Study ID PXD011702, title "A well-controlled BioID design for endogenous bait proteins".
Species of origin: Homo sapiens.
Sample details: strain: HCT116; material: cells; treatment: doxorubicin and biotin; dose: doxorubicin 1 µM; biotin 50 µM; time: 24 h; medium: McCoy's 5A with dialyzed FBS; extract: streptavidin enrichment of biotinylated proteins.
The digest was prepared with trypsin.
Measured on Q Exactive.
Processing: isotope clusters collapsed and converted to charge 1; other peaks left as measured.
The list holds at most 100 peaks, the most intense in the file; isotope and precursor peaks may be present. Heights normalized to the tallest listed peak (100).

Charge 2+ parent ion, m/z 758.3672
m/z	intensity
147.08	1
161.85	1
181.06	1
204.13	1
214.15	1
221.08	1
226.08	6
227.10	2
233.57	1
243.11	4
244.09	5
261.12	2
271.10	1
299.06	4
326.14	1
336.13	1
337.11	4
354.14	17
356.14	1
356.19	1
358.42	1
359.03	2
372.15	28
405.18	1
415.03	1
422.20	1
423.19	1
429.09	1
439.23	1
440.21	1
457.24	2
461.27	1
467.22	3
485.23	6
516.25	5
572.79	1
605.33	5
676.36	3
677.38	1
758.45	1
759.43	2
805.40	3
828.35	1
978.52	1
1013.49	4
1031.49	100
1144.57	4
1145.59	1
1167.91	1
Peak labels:
y2: 204.13
y5: 461.27
y7: 605.33
y8: 676.36
y9: 805.40
y11: 1031.49
y11^2: 516.25
y12: 1144.57
y12^2: 572.79
b2: 244.09
b3: 372.15
b4: 485.23
y11-H2O: 1013.49
b2-H2O: 226.08
b3-H2O: 354.14
b4-H2O: 467.22
a4: 457.24
internal-PE: 227.10
internal-NQ: 243.11
internal-PEE: 356.14
internal-NQI: 356.19
Best hit: ENQIPEEAGSSGLGK (confidence 0.90)
Modifications: none; Formula: C62H102N18O26; Monoisotopic mass: 1514.7213 Da; Share of listed intensity explained: 86%; Bonds covered: 8 of 14; Neutral mass: 1514.720 Da; Residues whose order the peaks leave open: E1-N2, P5-E6, G9-S10, S11-L13, G14-K15